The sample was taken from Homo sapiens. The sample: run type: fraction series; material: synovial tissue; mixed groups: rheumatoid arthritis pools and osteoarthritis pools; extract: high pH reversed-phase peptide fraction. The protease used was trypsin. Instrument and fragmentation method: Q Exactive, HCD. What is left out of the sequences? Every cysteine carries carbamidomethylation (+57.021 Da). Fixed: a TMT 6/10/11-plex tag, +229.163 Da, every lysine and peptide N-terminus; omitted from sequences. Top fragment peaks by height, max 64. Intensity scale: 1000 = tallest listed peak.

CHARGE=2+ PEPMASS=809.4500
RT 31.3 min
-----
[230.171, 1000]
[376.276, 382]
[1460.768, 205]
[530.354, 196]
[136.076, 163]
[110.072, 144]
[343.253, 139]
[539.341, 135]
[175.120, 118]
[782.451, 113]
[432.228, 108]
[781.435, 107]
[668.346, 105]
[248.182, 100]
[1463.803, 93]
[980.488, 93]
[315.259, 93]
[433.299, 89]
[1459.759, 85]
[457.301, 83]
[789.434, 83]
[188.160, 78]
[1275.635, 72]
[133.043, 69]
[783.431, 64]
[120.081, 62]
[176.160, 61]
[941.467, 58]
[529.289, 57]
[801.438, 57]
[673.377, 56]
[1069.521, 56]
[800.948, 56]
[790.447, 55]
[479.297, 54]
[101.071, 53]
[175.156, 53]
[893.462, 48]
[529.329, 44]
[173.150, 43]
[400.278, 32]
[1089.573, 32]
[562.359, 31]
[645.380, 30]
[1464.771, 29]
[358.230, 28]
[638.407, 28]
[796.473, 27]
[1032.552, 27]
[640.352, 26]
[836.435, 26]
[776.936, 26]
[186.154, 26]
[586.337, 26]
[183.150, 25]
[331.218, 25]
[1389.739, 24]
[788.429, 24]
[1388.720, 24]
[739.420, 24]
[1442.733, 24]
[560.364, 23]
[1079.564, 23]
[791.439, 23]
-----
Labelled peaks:
imm. Y 136.08
cleaved tag 230.17
a1 315.26
b1 343.25
y1 376.28
b2 400.28
b3 529.33
y2 539.34
b4 586.34
y3 638.41
a5 645.38
b5 673.38
y5 782.45
prec-NH3^2+ 800.95
b6 836.44
b7 893.46
b8 980.49
y7 1032.55
b9 1079.56
y8 1089.57
y10 1275.64
Rank 1: LGEGSYGSVYK (confidence 99%)
Backbone bonds with an ion: 10 of 10
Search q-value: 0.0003
From protein: Serine/threonine-protein kinase 4 (STK4, Q13043)
Residues: 36-46
Measured neutral mass: 1616.885 Da